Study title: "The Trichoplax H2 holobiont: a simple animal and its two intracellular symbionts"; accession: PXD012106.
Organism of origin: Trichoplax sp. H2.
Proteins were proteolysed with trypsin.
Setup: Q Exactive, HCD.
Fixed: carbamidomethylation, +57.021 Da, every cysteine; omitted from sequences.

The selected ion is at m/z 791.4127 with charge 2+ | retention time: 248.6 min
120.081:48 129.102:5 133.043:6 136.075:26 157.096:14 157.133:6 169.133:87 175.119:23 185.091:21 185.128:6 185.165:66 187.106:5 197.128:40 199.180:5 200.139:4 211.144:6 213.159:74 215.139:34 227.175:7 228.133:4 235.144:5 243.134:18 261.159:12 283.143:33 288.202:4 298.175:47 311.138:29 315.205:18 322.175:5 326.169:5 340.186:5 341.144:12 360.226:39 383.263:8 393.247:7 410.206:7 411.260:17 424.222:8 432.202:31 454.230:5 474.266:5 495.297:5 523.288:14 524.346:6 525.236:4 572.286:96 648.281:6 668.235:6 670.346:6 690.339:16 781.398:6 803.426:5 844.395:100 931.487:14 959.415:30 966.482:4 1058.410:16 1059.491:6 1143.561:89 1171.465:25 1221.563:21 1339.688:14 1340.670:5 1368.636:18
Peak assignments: y1 = 175.119; y4 = 474.266; y6 = 690.339; y7 = 803.426; y8 = 931.487; y10 = 1143.561; y10 2+ = 572.286; y12 = 1339.688; y12 2+ = 670.346; b2 = 243.134; b3 = 340.186; b3-H2O = 322.175; a2 = 215.139; internal PDQ = 341.144; internal PDQI = 454.230
Match: EIPVPDQITDIADR 0.99
Chemical formula: C68H112N18O25
Cleavages seen: 8 of 13
Observed mass: 1580.811 Da
Another precursor seems to contribute: VLFYVDPVSEPCR, 2+, precursor 790.89. Ions: b2 = 213.159; b3 = 360.226; y3 = 432.202; b4 = 523.288; y5 = 648.281; y7 = 844.395; y10 = 1221.563